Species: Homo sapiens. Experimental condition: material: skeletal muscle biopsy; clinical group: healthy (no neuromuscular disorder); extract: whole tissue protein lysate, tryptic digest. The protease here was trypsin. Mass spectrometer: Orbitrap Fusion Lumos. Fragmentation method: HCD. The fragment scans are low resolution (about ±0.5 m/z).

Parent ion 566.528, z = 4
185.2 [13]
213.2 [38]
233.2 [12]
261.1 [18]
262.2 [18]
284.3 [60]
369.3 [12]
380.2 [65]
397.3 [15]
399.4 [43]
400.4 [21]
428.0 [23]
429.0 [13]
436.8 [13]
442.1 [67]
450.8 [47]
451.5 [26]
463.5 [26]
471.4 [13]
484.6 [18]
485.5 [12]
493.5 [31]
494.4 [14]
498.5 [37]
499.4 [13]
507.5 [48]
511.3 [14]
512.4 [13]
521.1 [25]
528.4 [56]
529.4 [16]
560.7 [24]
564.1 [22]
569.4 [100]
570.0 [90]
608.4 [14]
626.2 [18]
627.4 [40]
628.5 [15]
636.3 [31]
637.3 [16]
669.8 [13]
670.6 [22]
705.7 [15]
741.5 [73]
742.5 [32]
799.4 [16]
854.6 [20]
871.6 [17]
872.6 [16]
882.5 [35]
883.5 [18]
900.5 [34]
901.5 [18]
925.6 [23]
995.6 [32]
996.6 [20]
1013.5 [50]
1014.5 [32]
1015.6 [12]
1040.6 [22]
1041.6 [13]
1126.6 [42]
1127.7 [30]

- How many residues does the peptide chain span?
  Peptide length = 19 residues.

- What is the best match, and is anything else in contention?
  [Gln->pyro-Glu]-QSYHHYTLLPDALNVEHSR
Estimated confidence: 0.99

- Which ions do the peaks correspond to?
  380.2: y_10+++
399.4: y_3
428.0: y_7++
450.8: b_7++
463.5: y_8++
507.5: b_8++
511.3: y_4-NH3
521.1: y_9++
528.4: y_4
529.4: y_4 13C
564.1: b_9++
569.4: y_10++
626.2: y_11++
627.4: y_5
628.5: y_5 13C
636.3: b_5
637.3: b_5 13C
669.8: b_11++
705.7: b_12++
741.5: y_6
742.5: y_6 13C
799.4: b_6
854.6: y_7
882.5: b_7-H2O
900.5: b_7
901.5: b_7 13C
925.6: y_8
1013.5: b_8
1014.5: b_8 13C
1040.6: y_9
1041.6: y_9 13C
1126.6: b_9
1127.7: b_9 13C